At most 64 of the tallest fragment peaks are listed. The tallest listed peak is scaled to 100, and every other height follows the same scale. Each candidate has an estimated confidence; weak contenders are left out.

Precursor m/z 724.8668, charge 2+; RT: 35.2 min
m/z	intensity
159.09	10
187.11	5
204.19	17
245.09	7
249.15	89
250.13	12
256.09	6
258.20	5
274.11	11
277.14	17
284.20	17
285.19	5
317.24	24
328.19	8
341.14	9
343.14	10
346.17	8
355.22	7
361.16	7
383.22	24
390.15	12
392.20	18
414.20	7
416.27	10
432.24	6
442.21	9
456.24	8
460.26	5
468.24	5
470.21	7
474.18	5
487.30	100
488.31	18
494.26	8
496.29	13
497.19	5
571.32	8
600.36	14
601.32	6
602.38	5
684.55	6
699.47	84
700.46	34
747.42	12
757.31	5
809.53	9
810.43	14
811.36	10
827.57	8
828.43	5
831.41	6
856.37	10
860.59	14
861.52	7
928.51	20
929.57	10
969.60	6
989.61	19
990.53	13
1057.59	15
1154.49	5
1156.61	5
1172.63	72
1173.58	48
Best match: TGDSVELFIPNEK [99%]
Calculated mass: 1447.7195 Da
Mass error: -0.3 ppm
Cleavages seen: 9 of 12
Precursor neutral mass: 1447.719 Da
Residues the ladder does not order: T1-G2, N11-K13
Peak labels:
b2	159.09
b3-H2O	256.09
y2-H2O	258.20
b3	274.11
b4-H2O	343.14
b4	361.16
y3	390.15
a5	432.24
b5-H2O	442.21
b5	460.26
y4-NH3	470.21
y4	487.30
y4 13C	488.31
b6-H2O	571.32
y5	600.36
y5 13C	601.32
y6	747.42
b8-H2O	831.41
y7	860.59
y7 13C	861.52
y8	989.61
y8 13C	990.53
b11-NH3	1156.61

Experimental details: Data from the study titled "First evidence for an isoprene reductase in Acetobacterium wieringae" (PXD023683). Proteolysis was carried out with trypsin. The fragmentation method was HCD, and the measurements were made on Orbitrap Fusion Lumos. Fragment masses are of low resolution, good to about 0.5 m/z.